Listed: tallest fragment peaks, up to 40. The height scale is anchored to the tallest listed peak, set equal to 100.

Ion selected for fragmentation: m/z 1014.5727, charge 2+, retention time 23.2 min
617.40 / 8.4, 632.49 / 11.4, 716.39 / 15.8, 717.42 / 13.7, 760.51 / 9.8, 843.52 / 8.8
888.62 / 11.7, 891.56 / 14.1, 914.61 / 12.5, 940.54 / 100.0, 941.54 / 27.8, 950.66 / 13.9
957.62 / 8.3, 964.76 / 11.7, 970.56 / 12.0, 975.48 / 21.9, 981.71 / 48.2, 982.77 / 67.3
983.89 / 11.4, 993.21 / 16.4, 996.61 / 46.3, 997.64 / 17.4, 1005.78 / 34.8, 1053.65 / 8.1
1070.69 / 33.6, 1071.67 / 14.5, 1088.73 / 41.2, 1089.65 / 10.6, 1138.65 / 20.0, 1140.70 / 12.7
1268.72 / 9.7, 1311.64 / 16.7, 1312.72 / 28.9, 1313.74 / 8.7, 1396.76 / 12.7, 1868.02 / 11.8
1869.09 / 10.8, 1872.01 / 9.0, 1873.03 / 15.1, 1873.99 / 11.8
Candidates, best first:
1. (tmtpro)-TLLQQSLPPESQQVR 99%
Mods: a TMTpro tag on the N-terminus | Calculated monoisotopic mass: 2027.1336 Da | Error: -1.4 ppm | Bonds covered: 7 of 14 | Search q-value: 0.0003 | From protein: ADP-ribosylation factor-binding protein GGA1 (GGA1, Q9UJY5) | Protein positions: 429-443 | Measured neutral mass: 2027.131 Da
Peak identities:
y5 617.40
y7 843.52
y8 940.54
y9 1053.65
y10 1140.70
y11 1268.72
y12 1396.76
b3 632.49
b4 760.51
b5 888.62
b6 975.48
b7 1088.73
b6-H2O 957.62
b7-H2O 1070.69
parent-H2O^2 1005.78
y8 13C 941.54
b7 13C 1089.65

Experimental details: In terms of species, the sample is from Homo sapiens. Sample details: strain: HEK293T; material: cultured cells; extract: AHA-labelled newly synthesized proteins, streptavidin enrichment. Digestion protease: trypsin. Instrument: Orbitrap Fusion Lumos; fragmentation: CID. MS2 resolution: low (0.5 m/z tolerance).